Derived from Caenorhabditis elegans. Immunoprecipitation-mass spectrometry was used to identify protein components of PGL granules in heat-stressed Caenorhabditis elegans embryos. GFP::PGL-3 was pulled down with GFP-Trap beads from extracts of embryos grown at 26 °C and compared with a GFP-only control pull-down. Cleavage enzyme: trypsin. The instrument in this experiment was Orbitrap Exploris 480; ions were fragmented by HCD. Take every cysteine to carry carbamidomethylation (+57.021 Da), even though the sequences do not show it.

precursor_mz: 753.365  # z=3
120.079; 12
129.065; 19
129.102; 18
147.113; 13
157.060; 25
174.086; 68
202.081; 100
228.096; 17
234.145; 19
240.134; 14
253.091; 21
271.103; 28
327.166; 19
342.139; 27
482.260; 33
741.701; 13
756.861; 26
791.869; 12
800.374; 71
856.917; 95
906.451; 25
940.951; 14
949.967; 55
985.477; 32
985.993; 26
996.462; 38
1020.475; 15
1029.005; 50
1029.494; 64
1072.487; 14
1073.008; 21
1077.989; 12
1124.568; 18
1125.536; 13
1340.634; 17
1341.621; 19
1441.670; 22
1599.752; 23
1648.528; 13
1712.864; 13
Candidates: {"NSSASVISATSEKGENVDTFSK": "confident, 99%"}
Formula: C93H152N26O39
Calculated monoisotopic mass: 2257.0710 Da
Explained intensity: 71%
Bond coverage: 14 of 21
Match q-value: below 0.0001
Species: Caenorhabditis elegans
Residues whose order the peaks leave open: N1-S2, S11-E12, G14-D18, T19-F20
Peak identities: 120.079 [immonium F]; 129.102 [y1-18]; 147.113 [y1]; 174.086 [a2]; 202.081 [b2]; 234.145 [y2]; 271.103 [b3-18]; 342.139 [b4-18]; 482.260 [y4]; 756.861 [y14^2]; 791.869 [y15-17^2]; 800.374 [y15^2]; 856.917 [y16^2]; 906.451 [y17^2]; 940.951 [y18-18^2]; 949.967 [y18^2]; 985.477 [y19^2]; 996.462 [y9]; 1029.005 [y20^2]; 1124.568 [y10]; 1340.634 [y12]; 1441.670 [y13]; 1599.752 [y15]